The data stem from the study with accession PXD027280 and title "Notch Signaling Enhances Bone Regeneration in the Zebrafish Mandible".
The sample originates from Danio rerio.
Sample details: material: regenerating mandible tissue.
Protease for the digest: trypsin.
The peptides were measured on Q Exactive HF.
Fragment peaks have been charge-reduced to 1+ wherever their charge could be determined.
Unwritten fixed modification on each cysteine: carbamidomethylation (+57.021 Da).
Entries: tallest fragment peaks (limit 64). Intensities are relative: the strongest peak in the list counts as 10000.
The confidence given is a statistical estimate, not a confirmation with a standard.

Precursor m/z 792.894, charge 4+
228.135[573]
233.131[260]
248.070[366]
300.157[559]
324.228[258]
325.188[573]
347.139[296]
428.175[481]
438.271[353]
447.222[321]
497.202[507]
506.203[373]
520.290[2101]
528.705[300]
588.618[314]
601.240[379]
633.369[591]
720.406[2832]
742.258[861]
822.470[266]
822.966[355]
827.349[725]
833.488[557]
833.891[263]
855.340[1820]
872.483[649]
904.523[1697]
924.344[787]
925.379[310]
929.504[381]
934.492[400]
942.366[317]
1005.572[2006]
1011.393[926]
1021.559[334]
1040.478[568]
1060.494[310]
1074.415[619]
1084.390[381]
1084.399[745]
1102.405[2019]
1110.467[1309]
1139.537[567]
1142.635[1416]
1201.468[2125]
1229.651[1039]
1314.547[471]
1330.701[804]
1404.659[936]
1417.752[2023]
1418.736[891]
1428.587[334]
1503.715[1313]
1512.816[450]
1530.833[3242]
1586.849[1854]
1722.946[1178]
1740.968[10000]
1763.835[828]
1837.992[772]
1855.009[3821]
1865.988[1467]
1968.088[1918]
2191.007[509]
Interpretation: SCQHNDISCVLNPILSTSHTAISLPTFR
Assignment confidence: firm, 99%
Modified residues: only the fixed ones
Chemical formula: C135H218N40O44S2
Bonds covered: 20 of 27
Protein's organism: Danio rerio
Order taken from the database: S1-C2, Q3-D6, P25-R28
Matched peaks: 228.135 [internal LN], 248.070 [b2], 324.228 [internal PIL], 325.188 [internal LNP], 347.139 [internal SCV], 428.175 [b7(2+)], 438.271 [internal LNPI], 520.290 [y4], 601.240 [b10(2+)], 633.369 [y5], 720.406 [y6], 742.258 [b6], 822.470 [y15(2+)], 822.966 [y15(2+) iso1], 827.349 [a7], 833.488 [y7], 855.340 [b7], 904.523 [y8], 942.366 [b8], 1005.572 [y9], 1074.415 [a9], 1084.390 [b9-H2O], 1102.405 [b9], 1142.635 [y10], 1201.468 [b10], 1229.651 [y11], 1314.547 [b11], 1330.701 [y12], 1417.752 [y13], 1428.587 [b12], 1512.816 [y14-H2O], 1530.833 [y14], 1722.946 [y16-H2O], 1740.968 [y16], 1837.992 [y17-NH3], 1855.009 [y17], 1968.088 [y18]